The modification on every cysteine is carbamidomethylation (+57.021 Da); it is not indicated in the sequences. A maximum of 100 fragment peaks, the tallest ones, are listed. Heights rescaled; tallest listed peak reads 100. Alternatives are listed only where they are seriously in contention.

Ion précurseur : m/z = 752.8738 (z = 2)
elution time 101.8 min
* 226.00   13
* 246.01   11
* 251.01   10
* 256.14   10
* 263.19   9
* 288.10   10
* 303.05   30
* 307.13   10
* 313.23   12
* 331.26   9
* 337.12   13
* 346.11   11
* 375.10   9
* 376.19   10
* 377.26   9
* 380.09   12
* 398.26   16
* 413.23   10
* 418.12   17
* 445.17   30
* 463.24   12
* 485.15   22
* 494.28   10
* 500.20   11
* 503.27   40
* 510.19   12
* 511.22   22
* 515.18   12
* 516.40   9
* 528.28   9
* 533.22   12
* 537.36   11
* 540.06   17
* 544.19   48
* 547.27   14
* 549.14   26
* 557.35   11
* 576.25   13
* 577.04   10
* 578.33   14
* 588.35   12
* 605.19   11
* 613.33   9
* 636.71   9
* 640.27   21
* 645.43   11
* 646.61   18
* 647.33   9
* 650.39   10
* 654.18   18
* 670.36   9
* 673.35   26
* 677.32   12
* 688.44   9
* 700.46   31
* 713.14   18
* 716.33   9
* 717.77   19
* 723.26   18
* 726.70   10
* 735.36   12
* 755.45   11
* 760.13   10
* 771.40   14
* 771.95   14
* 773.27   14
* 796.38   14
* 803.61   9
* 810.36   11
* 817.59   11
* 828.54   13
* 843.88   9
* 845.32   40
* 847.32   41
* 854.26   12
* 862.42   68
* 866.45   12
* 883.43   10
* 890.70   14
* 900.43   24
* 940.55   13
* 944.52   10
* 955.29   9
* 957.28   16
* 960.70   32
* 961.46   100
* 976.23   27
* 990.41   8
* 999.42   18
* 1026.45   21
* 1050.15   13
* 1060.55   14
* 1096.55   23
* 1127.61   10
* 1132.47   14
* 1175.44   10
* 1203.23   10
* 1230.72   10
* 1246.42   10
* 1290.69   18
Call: VVMDVVQGQMDGAR
Estimated confidence: secure
Chemical formula: C61H105N19O21S2 | Theoretical neutral mass: 1503.7174 Da | Share of listed intensity explained: 27% | Cleavages seen: 10 of 13 | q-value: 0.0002 | Protein match: Class-E vacuolar protein-sorting protein 24 (Vps24p), putative (LDBPK_363600, A0A3S7XBB5) | Location: 169-182 | Protein's organism: Leishmania donovani | Residues whose order the peaks leave open: V1-M3, A13-R14
Peak annotations: y9 961.46 | y8 862.42 | b5 544.19 | y8-NH3 845.32 | b4 445.17 | y3 303.05 | y5 549.14 | y4 418.12 | b7 771.40 | y10 1060.55 | y6 677.32 | y11^2+ 588.35 | y2 246.01 | b8-H2O 810.36 | y11 1175.44

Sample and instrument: Taxon: Leishmania donovani. Sample conditions: strain: HU3; material: promastigote cells; time: mid-logarithmic growth phase; medium: RPMI with 10% fetal bovine serum and hemin. For digestion, trypsin was used. Instrument for these spectra: LTQ Orbitrap Velos. Expect fragment mass errors of up to 0.5 m/z.